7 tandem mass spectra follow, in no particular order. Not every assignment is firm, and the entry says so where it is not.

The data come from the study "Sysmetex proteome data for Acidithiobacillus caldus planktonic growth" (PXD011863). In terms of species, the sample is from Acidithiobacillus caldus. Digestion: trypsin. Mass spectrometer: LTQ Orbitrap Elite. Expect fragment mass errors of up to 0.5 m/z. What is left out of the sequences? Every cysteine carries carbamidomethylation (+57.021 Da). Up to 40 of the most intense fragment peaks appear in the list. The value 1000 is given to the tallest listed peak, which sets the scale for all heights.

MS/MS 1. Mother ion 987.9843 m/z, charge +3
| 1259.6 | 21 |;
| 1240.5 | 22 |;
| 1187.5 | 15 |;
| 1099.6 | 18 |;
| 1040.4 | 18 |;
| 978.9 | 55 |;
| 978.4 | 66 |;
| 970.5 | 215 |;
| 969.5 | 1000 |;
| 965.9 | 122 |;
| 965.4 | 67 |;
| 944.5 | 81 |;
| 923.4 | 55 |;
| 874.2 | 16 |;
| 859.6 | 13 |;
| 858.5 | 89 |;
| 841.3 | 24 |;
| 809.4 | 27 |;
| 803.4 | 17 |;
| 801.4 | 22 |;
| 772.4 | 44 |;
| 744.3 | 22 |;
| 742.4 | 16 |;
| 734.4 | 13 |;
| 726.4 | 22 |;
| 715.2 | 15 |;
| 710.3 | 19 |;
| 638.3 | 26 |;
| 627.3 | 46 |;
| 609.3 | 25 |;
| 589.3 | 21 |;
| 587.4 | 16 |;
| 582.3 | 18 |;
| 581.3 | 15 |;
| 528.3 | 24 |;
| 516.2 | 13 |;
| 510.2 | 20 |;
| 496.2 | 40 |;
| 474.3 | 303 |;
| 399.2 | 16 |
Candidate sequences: unidentified

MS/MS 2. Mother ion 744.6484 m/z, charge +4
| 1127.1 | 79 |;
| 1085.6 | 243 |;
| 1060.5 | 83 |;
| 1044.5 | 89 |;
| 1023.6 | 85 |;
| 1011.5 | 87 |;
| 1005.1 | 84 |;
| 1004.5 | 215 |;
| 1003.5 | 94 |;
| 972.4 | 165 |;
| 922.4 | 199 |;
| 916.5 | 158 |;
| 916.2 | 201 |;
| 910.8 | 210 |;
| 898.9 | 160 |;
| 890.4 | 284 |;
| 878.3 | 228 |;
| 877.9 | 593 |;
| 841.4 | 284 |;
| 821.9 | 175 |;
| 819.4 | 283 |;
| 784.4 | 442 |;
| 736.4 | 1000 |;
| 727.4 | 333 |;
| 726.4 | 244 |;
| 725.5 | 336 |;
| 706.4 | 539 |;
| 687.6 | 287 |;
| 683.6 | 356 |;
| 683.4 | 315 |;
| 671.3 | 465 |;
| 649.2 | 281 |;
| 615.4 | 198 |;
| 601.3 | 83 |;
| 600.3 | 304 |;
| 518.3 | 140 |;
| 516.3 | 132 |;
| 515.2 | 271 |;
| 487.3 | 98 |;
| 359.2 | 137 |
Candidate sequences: no peptide assigned

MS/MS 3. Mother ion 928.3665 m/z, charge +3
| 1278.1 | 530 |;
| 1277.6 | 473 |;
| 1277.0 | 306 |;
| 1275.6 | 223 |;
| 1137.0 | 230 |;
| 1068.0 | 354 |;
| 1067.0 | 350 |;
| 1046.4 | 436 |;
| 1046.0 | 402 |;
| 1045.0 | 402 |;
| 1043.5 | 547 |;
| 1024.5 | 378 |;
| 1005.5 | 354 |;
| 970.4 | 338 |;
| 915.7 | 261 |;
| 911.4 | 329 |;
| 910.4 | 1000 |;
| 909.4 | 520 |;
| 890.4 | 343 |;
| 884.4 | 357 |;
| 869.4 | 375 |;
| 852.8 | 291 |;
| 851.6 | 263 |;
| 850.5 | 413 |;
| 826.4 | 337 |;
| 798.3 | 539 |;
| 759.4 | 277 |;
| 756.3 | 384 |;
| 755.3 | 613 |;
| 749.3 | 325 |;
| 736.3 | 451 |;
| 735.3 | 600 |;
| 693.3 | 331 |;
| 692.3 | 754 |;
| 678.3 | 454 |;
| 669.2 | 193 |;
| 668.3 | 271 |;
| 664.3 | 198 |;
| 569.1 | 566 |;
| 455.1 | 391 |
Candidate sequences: no peptide assigned

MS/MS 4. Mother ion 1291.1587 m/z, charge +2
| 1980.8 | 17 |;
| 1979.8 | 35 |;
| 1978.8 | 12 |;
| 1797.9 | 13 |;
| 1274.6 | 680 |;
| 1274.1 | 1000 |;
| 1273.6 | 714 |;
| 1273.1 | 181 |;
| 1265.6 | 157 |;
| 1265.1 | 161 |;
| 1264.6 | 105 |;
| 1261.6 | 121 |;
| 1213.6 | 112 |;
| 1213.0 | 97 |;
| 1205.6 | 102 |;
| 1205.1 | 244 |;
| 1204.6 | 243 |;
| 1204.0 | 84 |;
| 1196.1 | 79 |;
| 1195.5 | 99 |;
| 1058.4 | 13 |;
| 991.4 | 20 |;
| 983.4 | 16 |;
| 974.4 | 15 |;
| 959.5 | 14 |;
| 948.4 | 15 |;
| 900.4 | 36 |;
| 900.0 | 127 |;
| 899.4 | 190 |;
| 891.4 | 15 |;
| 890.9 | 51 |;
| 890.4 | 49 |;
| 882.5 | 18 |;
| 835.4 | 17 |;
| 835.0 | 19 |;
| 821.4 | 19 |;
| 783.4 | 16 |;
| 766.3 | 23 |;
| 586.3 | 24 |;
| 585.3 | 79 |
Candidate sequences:
- QLPVSGSDEARINRVTGSEPGANAR: 90%
Calculated mass: 2580.3004 Da; Precursor error: +0.9 ppm; Intensity explained: 14%; Source protein: Carboxysome shell protein (BAE27_10680, A0A1E7YL28); Position in protein: 319-343
Fragment matches:
585.3  y6+
959.5  y10+
1058.4  y11+
899.4  y17++
1204.6  b24++
890.4  y17-H2O++
766.3  b8-H2O+
1979.8  b19-NH3+
586.3  y6+ isotope
1980.8  b19-NH3+ isotope

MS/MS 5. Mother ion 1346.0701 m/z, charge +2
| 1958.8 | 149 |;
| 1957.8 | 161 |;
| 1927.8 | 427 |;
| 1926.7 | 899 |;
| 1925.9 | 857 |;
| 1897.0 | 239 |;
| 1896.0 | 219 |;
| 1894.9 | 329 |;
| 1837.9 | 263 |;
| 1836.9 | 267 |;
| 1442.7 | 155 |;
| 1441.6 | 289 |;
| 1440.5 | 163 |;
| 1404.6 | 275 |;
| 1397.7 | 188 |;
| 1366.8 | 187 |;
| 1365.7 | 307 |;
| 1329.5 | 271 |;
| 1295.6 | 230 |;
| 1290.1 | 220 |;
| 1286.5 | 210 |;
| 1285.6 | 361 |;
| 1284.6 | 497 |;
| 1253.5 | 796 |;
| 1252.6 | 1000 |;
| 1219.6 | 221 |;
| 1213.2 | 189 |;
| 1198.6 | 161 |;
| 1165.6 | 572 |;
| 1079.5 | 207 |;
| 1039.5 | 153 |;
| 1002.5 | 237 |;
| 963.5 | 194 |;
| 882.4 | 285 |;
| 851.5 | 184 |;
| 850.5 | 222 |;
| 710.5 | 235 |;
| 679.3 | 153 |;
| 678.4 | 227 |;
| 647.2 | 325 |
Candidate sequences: no confident match

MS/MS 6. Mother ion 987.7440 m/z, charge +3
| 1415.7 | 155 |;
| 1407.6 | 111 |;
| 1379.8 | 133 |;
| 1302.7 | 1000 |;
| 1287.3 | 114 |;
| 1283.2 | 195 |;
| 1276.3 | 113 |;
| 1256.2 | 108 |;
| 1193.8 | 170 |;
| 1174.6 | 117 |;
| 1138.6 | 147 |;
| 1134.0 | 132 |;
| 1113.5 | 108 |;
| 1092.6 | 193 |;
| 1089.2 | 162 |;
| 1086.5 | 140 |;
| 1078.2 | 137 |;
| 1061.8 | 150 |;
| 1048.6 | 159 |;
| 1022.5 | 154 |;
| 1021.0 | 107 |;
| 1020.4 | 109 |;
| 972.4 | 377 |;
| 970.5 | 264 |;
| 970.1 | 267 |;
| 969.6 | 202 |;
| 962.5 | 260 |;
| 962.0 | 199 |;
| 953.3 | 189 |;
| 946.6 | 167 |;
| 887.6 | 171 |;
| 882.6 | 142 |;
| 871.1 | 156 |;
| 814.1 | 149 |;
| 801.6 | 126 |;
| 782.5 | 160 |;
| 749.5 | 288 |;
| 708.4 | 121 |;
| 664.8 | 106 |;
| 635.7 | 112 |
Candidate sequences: unknown

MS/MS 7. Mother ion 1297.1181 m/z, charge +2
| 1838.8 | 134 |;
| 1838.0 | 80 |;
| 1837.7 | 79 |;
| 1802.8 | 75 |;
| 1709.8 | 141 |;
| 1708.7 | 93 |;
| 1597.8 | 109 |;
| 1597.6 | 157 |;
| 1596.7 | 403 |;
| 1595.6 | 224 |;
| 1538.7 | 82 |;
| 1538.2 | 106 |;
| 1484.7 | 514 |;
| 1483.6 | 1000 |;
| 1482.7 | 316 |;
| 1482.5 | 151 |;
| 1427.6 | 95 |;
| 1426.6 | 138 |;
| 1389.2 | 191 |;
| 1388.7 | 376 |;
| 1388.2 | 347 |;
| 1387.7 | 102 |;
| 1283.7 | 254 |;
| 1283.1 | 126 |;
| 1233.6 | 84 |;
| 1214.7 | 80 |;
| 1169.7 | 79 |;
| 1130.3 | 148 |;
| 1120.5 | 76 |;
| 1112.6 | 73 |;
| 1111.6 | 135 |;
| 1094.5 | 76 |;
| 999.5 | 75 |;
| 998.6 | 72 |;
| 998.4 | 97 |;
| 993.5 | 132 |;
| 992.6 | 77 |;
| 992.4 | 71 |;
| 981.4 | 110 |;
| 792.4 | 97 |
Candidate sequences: unidentified